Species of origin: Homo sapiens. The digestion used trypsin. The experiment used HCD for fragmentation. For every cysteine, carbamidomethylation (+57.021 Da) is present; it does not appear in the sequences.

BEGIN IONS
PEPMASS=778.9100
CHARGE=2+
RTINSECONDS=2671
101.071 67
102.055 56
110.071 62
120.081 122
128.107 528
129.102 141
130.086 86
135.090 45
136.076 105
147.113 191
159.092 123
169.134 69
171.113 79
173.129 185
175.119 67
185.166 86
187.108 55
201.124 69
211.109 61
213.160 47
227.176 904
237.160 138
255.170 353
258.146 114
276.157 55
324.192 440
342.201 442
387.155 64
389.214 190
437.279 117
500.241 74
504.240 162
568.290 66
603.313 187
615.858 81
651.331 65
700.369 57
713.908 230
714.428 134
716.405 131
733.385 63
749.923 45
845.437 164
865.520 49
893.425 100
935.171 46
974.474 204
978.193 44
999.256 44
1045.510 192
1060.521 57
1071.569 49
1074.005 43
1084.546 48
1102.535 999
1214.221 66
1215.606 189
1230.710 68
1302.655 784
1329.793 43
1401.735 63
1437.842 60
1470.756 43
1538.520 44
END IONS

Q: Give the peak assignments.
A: y1 +K (147.113); y4 +GNA (389.214); y5 +D (504.240); y6 +V (603.313); y8 +EI (845.437); y9 +E (974.474); y10 +A (1045.510); y11 +G (1102.535); y12 +I (1215.606); y13 +S (1302.655); y14 +V (1401.735); b2 +[+42.0106]-LV (255.170); b3 +S (342.201); y1-H2O (129.102); y1-NH3 (130.086); y2-NH3 (201.124); b2-H2O (237.160); b3-H2O (324.192); b4-H2O (437.279); a1 (128.107); a2 (227.176); IG internal (171.113); IV-CO internal (185.166); VS internal (187.108); IV internal (213.160); SIG internal (258.146); imm E (102.055)

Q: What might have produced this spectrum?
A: {"[+42.0106]-LVSIGAEEIVDGNAK": "99%"}

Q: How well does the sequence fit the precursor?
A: Error -2.5 ppm vs. calculated m/z 778.9120.

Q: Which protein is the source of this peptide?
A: Alpha-actinin-4 (ACTN4, O43707), residues 126 to 140.

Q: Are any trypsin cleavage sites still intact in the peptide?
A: None.